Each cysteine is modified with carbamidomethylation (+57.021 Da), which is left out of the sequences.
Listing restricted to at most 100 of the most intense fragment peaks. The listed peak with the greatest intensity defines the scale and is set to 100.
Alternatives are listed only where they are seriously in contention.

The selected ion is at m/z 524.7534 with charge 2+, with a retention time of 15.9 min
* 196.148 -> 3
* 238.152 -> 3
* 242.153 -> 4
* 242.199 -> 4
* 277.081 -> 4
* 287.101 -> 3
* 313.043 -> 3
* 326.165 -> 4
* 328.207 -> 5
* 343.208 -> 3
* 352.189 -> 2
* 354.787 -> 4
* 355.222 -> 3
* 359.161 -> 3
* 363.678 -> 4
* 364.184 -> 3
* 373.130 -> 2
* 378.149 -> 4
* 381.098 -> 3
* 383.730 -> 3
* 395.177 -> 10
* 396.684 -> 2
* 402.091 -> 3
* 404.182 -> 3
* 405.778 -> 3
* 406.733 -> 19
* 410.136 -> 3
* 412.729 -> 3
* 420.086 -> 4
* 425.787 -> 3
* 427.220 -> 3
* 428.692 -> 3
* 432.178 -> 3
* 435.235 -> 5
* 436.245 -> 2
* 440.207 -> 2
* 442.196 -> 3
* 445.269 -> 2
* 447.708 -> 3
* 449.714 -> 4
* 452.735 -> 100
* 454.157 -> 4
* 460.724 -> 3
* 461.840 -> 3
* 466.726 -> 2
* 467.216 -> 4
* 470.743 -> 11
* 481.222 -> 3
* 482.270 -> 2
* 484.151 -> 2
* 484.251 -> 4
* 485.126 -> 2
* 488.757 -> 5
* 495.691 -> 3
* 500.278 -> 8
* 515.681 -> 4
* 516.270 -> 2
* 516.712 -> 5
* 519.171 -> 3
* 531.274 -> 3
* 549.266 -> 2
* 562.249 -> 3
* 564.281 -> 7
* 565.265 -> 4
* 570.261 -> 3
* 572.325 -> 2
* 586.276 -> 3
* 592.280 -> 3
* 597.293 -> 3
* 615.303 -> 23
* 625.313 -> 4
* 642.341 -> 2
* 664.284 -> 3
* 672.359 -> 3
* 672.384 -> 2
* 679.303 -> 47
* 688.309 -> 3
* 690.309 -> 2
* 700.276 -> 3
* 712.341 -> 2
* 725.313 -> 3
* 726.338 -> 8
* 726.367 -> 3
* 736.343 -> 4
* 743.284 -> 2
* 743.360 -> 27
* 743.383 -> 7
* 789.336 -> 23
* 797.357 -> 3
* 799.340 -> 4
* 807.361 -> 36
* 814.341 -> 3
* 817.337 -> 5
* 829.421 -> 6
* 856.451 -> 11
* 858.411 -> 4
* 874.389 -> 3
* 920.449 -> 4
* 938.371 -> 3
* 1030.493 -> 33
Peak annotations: 435.235: y(3), 564.281: y(4), 679.303: y(5), 807.361: y(6), 404.182: y(6)^2, 920.449: y(7), 460.724: y(7)^2, 242.153: b(2), 874.389: b(7), 500.278: y(4)-64, 615.303: y(5)-64, 743.360: y(6)-64, 789.336: y(6)-18, 395.177: y(6)-18^2, 856.451: y(7)-64, 352.189: b(3)-18, 467.216: b(4)-18, 743.284: b(6)-18
Top hit: QLQDEM[+15.9949]LR
How sure: secure, 99%
Mods: oxidation on M6
Formula: C42H73N13O16S
Monoisotopic mass: 1047.5019 Da
Precursor error: -9.2 ppm
Matched intensity: 35%
Bonds covered: 6 of 7
Observed mass: 1047.492 Da

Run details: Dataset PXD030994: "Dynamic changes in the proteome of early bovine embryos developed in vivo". The analysed material came from Bos taurus. Peptides were produced with trypsin as the protease. For these measurements the instrument was timsTOF Pro.